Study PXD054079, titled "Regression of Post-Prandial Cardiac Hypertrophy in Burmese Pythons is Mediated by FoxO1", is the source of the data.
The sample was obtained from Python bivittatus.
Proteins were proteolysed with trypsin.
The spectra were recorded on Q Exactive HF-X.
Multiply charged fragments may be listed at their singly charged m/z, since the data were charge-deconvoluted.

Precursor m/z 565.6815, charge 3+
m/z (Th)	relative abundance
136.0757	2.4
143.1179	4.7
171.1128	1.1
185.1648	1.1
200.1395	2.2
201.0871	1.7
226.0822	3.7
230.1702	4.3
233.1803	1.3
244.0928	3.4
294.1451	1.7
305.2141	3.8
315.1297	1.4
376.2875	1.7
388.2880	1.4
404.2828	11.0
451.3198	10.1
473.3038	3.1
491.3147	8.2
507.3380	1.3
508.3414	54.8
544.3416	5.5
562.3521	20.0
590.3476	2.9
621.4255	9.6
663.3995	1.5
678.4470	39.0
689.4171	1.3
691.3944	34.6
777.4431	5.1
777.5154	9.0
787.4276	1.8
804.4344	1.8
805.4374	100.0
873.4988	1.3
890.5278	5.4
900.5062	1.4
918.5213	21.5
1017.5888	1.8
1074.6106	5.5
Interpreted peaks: 805.4374 is b(5); 508.3414 is y(2); 678.4470 is y(4); 691.3944 is b(4); 918.5213 is b(6); 562.3521 is b(3); 404.2828 is b(1); 451.3198 is y(1); 621.4255 is y(3); 777.5154 is y(5); 491.3147 is b(2); 544.3416 is b(3)-H2O; 1074.6106 is b(8); 890.5278 is a(6); 777.4431 is a(5); 143.1179 is internal GI-CO; 305.2141 is whole tag; 226.0822 is internal EN-H2O; 244.0928 is internal EN; 473.3038 is b(2)-H2O; 1017.5888 is b(7); 787.4276 is b(5)-H2O; 201.0871 is internal AE; 376.2875 is a(1); 663.3995 is a(4); 900.5062 is b(6)-H2O; 315.1297 is internal AEN; 171.1128 is internal GI
Candidate: [+304.2071]-VSAENIVGIGK[+304.2071] (prob. 0.99)
Modifications: a TMTpro tag on the N-terminus and a TMTpro tag on K11
Theoretical neutral mass: 1694.0224 Da
Explained intensity: 94%
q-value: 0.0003
Protein: Titin (TTN, A0A9F5I8Y1)
Residues: 23872-23882